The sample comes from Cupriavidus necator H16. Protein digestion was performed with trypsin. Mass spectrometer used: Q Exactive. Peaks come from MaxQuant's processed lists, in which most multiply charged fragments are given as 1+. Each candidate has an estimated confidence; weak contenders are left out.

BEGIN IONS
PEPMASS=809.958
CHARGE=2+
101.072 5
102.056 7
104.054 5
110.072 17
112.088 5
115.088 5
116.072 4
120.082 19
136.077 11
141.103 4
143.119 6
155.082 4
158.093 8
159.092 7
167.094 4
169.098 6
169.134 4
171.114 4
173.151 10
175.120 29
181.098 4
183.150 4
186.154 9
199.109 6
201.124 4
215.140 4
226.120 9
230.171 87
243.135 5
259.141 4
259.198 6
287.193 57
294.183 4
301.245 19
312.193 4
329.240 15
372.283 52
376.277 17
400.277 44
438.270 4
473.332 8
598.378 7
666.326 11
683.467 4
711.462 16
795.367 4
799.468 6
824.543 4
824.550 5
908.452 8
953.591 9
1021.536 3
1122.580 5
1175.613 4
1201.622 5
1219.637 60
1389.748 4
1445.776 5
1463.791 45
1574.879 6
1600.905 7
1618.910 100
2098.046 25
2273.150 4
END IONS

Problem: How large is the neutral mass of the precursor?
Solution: Neutral mass = 2 × (m/z − 1.00728) = 1617.901 Da.

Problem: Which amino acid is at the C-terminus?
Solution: Arginine [R].

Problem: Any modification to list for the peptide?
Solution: Yes, a TMT 6/10/11-plex tag on the N-terminus.

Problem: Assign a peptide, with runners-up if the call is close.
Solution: [+229.1629]-GIPTIIEMATSTR
Confidence in the match: 99%

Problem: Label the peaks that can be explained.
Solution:
- 102.056: imm E
- 104.054: imm M
- 112.088: imm R-NH3
- 158.093: y1-NH3
- 175.120: y1
- 230.171: cleaved tag
- 259.141: y2-NH3
- 259.198: a1
- 287.193: b1
- 294.183: internal IPT-H2O
- 312.193: internal IPT
- 372.283: a2
- 400.277: b2
- 598.378: b4
- 666.326: y6
- 683.467: a5
- 711.462: b5
- 795.367: y7
- 824.543: b6
- 908.452: y8
- 953.591: b7
- 1021.536: y9
- 1122.580: y10
- 1201.622: y11-H2O
- 1219.637: y11
- 1618.910: precursor

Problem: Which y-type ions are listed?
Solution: y1, y6, y7, y8, y9, y10 and y11.